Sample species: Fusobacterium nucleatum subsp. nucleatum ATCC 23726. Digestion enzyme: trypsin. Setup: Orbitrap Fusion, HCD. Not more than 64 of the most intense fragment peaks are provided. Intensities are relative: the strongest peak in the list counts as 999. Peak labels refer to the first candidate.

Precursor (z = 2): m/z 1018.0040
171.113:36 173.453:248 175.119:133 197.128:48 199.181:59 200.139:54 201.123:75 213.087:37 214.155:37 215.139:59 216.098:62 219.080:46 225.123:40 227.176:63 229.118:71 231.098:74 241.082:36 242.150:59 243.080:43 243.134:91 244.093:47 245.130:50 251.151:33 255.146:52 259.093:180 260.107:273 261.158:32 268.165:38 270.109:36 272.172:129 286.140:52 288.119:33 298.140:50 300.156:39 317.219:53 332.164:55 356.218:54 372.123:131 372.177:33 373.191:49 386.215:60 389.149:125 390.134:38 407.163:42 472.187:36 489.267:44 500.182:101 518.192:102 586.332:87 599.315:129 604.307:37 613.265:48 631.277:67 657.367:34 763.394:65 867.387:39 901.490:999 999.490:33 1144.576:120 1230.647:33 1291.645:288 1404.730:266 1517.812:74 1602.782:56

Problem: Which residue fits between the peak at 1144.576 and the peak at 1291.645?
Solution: That is a gap of 147.069, so it matches phenylalanine (F) (residue mass 147.068).

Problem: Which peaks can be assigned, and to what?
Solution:
175.119 → y1+ +R
272.172 → y2+ +P
386.215 → y3+ +N
586.332 → y5+ +SL
657.367 → y6+ +A
901.490 → y8+ +PF
1144.576 → y10+ +QD
1291.645 → y11+ +F
1404.730 → y12+ +I
1517.812 → y13+ +I
259.093 → b2+ +EE
390.134 → b3+ +M
518.192 → b4+ +Q
631.277 → b5+ +I
255.146 → y2-NH3+
999.490 → y9-NH3+
241.082 → b2-H2O+
372.123 → b3-H2O+
500.182 → b4-H2O+
613.265 → b5-H2O+
231.098 → a2+
199.181 → II-CO internal
201.123 → SL internal
213.087 → DP internal
214.155 → QI-CO internal
216.098 → QD-CO internal
227.176 → II internal
242.150 → QI internal
244.093 → QD internal
245.130 → PF internal
260.107 → MQ internal
261.158 → IF internal
373.191 → MQI internal
389.149 → EMQ internal

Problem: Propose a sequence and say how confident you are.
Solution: EEMQIIFQDPFASLNPR (confidence 99%)

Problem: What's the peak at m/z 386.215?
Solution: That peak, m/z 386.215, is y3+: the last 3 residues (NPR), charge 1+.